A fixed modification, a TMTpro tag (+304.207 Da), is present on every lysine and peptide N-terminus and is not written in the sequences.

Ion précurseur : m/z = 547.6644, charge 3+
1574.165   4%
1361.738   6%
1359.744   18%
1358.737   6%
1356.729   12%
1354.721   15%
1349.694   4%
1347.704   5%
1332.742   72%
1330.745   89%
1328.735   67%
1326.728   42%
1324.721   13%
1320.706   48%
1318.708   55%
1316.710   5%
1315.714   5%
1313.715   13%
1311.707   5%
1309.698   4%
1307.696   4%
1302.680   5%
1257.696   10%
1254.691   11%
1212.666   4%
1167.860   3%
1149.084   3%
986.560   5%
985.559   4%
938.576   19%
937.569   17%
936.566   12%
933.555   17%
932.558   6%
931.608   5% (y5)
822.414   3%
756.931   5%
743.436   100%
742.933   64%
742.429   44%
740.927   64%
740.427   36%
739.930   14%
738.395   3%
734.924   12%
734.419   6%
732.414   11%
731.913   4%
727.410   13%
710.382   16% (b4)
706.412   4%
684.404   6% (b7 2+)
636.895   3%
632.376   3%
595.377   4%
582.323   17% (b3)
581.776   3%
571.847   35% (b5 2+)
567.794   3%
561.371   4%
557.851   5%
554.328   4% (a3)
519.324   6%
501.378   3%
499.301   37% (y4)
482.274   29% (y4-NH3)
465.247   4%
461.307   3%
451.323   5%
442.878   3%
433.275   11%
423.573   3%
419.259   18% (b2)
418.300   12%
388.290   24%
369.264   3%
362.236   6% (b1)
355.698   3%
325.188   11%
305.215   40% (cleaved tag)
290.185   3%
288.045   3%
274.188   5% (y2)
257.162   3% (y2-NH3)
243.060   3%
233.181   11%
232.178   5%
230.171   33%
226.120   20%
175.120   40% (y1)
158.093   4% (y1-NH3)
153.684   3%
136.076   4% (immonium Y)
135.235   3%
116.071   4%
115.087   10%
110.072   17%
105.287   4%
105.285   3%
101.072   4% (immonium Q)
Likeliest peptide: GGYQKPQVR
Confidence: 99%
Mods: only the fixed ones
Monoisotopic mass: 1639.9655 Da
Error: +3.6 ppm
Matched intensity: 18%
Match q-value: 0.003
Organism: Mus musculus

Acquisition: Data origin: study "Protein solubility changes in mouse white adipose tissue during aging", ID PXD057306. organism=Mus musculus. Recorded for this sample: run type: fraction series; material: white adipose tissue; fraction: basic pH reverse phase fraction 34. Proteolysis: trypsin. Precursors were fragmented using HCD; instrument: Q Exactive HF.